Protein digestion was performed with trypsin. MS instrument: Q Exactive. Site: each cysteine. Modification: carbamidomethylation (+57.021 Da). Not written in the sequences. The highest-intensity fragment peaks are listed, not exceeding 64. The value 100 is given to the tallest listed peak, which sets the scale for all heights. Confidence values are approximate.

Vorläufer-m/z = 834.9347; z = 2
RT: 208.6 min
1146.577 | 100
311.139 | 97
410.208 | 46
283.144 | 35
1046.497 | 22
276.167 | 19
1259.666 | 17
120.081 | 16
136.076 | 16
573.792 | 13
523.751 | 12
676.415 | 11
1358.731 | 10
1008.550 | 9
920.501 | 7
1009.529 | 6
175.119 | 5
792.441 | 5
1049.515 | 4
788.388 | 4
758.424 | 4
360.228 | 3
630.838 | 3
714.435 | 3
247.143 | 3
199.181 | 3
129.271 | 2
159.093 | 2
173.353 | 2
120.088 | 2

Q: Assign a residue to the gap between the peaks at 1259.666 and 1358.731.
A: The gap equals 99.065 and corresponds to valine (V), which has a residue mass of 99.068.

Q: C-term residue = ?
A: Residue: arginine (R).

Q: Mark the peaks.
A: 120.08 Imm-F | 136.08 Imm-Y | 175.12 y1 | 247.14 internal-FV | 283.14 a2 | 311.14 b2 | 360.23 internal-FVL | 410.21 b3 | 573.79 y10++ | 676.42 y6 | 1146.58 y10 | 1259.67 y11 | 1358.73 y12

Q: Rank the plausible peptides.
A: YFVLPEEDFAALVR
How sure: 0.99

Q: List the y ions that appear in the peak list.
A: y1, y6, y10, y11 and y12.

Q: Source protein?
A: Uncharacterized protein (THAPSDRAFT_22483, B8C0M3, Thalassiosira pseudonana), residues 372 to 385.

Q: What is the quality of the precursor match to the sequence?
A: The mass error is -0.6 ppm, as the calculated m/z is 834.9352.